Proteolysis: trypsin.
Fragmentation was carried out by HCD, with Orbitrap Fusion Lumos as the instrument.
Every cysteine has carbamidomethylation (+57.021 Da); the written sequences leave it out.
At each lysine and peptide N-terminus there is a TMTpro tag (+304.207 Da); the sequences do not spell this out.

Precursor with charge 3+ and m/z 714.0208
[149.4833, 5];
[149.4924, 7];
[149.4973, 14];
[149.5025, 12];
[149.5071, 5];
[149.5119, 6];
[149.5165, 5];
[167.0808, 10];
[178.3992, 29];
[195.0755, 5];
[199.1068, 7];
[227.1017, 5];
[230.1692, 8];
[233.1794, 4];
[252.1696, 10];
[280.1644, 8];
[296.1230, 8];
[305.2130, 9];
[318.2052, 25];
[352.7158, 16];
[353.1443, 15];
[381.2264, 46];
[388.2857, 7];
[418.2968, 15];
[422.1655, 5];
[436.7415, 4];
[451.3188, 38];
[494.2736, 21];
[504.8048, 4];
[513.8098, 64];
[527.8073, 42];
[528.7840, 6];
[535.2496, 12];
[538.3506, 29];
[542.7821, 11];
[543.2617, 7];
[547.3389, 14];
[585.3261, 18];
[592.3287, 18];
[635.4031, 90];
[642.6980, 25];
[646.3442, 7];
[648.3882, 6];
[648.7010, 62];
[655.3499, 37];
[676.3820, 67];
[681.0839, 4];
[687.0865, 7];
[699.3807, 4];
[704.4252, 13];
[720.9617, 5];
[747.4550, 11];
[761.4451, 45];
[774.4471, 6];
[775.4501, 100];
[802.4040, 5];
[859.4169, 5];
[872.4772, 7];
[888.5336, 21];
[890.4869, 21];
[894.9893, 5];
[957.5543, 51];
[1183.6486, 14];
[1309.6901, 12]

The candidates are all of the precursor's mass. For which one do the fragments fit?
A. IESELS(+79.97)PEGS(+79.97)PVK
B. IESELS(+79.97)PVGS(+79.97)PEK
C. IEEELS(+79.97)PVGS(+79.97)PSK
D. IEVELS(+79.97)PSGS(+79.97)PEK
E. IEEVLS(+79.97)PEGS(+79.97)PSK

IEEVLS(+79.97)PEGS(+79.97)PSK, labeled E. A count of matched b and y ions gives 3 for A, 3 for B, 9 for C, 6 for D and 12 for E.

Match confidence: 99%
Fragment ions: 199.1068 = PE-28 internal, 227.1017 = PE internal, 305.2130 = whole tag, 318.2052 = y3^2, 352.7158 = y4-98^2, 381.2264 = y5-98^2, 418.2968 = b1, 451.3188 = y1, 494.2736 = y7-98^2, 538.3506 = y2, 543.2617 = y7^2, 547.3389 = b2, 635.4031 = y3, 648.3882 = a3, 676.3820 = b3, 704.4252 = y4-98, 747.4550 = a4, 761.4451 = y5-98, 775.4501 = b4, 802.4040 = y4, 859.4169 = y5, 888.5336 = b5, 890.4869 = y6-98, 957.5543 = b6-98, 1183.6486 = b8-98